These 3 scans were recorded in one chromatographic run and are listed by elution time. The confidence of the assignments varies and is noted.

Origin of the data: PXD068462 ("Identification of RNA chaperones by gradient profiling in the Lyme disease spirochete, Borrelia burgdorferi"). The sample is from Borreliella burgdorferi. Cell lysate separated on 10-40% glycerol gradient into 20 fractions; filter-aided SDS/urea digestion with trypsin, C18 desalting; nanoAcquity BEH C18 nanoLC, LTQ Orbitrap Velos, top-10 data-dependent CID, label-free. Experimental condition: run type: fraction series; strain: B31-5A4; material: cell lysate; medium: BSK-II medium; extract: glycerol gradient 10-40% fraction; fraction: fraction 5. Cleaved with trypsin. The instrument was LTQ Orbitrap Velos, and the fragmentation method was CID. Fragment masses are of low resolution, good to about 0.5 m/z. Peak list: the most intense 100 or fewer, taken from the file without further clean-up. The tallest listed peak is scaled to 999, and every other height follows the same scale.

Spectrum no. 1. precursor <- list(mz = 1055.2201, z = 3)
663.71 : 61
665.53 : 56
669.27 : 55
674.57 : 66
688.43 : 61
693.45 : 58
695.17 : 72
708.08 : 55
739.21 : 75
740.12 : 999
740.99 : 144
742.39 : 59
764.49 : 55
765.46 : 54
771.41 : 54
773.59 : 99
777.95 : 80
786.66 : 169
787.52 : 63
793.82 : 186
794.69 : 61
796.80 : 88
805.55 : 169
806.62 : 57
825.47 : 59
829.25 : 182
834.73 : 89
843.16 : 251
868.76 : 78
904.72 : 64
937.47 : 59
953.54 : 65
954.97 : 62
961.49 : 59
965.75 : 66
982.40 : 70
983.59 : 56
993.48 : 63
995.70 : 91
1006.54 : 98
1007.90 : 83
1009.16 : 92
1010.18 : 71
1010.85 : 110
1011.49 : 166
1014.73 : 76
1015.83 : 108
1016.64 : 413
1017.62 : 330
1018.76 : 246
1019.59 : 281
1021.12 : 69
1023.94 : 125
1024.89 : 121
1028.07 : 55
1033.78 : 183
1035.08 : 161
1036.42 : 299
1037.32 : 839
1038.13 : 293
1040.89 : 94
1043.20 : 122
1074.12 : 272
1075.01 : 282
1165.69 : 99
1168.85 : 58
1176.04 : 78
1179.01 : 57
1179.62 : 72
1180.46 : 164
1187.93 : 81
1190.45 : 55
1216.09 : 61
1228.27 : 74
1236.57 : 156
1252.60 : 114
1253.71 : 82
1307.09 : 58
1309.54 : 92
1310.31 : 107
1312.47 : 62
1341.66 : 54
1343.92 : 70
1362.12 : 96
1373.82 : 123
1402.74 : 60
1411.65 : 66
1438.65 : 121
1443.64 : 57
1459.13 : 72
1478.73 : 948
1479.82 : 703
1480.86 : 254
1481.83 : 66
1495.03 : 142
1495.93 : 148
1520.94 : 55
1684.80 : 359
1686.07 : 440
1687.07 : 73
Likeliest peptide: IYENIVKGVPTNVSGIPESFNVLM[Oxidation]QELR isolated at M+1 - 95%
Modified residues: oxidation on M24
Elemental formula: C141H228N36O44S
Assigned peaks:
| m/z | ion |
|---|---|
| 740.12 | y12²⁺ |
| 786.66 | b15²⁺ |
| 805.55 | y6 |
| 806.62 | y6 M+1 |
| 843.16 | b16²⁺ |
| 868.76 | y15²⁺ |
| 904.72 | y7 |
| 1016.64 | b9 |
| 1017.62 | b9 M+1 |
| 1074.12 | y19²⁺ |
| 1165.69 | y9 |
| 1179.62 | b22²⁺ |
| 1216.09 | y22²⁺ |
| 1236.57 | b23²⁺ |
| 1252.60 | y10 |
| 1253.71 | y10 M+1 |
| 1373.82 | b25²⁺ |
| 1438.65 | b26²⁺ |
| 1478.73 | y12 |
| 1479.82 | y12 M+1 |
| 1495.03 | b27²⁺ |
| 1684.80 | b16 |

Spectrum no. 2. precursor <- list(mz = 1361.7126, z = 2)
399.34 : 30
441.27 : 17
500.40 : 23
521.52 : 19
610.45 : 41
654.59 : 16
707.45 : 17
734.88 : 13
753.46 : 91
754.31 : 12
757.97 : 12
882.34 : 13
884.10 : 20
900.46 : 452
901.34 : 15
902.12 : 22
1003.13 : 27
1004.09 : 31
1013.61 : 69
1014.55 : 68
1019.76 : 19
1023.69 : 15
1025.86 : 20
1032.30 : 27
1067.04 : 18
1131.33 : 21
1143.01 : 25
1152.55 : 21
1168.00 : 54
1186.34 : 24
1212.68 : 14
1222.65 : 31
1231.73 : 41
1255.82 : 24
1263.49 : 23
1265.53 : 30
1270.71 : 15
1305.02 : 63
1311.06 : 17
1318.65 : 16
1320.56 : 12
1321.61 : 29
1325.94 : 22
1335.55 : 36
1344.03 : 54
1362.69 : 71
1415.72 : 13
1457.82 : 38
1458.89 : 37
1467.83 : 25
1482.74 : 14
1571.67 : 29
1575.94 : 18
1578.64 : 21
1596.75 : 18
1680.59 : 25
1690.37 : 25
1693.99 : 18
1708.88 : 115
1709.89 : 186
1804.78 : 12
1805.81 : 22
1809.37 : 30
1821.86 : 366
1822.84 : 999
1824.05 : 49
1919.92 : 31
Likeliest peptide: ILYYQDKVQ[Deamidated]ISDEIIPGSLADLVE - 65% or ILYYQ[Deamidated]DKVQISDEIIPGSLADLVE - 20%
Positional isomers that this scan does not fully resolve.
Assigned peaks under the best match:
| m/z | ion |
|---|---|
| 900.46 | y9 |
| 901.34 | y9 M+1 |
| 1013.61 | y10 |
| 1152.55 | b9 |
| 1255.82 | y12 |
| 1265.53 | b10 |
| 1335.55 | b11-NH3 |
| 1457.82 | y14 |
| 1458.89 | y14 M+1 |
| 1467.83 | b12 |
| 1578.64 | b13-H2O |
| 1596.75 | b13 |
| 1709.89 | b14 |
| 1805.81 | b15-NH3 |
| 1822.84 | b15 |
| 1919.92 | b16 |

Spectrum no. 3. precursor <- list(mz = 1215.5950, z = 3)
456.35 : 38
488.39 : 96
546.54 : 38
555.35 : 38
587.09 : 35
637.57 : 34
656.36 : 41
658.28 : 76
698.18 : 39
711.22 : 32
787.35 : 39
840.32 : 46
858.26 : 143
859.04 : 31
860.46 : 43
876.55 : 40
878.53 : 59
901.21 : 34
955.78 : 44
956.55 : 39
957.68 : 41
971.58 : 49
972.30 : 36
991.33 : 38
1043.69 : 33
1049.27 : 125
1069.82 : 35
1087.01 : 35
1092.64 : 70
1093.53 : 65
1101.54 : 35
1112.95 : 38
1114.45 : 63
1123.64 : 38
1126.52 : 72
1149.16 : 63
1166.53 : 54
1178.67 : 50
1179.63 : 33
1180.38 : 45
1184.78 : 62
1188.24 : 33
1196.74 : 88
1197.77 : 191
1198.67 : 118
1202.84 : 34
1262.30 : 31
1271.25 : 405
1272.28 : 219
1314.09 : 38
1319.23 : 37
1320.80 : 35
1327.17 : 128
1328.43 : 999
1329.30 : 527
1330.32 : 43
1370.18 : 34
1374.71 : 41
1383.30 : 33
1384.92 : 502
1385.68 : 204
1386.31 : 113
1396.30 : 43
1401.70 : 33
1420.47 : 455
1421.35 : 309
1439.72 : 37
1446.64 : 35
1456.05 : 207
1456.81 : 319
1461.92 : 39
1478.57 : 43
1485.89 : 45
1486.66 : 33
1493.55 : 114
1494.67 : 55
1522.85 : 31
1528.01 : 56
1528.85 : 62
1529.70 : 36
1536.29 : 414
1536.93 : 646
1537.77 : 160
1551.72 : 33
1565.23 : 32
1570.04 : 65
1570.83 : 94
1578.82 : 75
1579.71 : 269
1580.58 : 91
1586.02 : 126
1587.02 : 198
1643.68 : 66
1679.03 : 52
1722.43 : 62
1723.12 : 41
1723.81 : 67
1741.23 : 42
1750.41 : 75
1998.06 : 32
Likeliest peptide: SISADVC[Carbamidomethyl]AAIN[Deamidated]PLFSSVHDEQNAPQLGYGIPIMK isolated at M+1 - 85%
Modified residues: carbamidomethylation on C7 and deamidation on N11
Elemental formula: C160H251N41O52S2
Assigned peaks:
| m/z | ion |
|---|---|
| 488.39 | y4 |
| 555.35 | b6-H2O |
| 658.28 | y6 |
| 858.26 | b17-H2O²⁺ or b9-NH3 |
| 860.46 | y8-H2O |
| 878.53 | y8 |
| 1049.27 | y19²⁺ or b20-H2O²⁺ |
| 1092.64 | y20²⁺ |
| 1271.25 | y23²⁺ |
| 1327.17 | b25²⁺ |
| 1328.43 | y24²⁺ |
| 1384.92 | y25²⁺ |
| 1401.70 | y13 |
| 1420.47 | y26²⁺ |
| 1456.05 | y27²⁺ |
| 1493.55 | b28²⁺ |
| 1536.29 | y28²⁺ |
| 1578.82 | b30²⁺ |
| 1586.02 | y29²⁺ |
| 1679.03 | y31²⁺ |
| 1722.43 | y32²⁺ |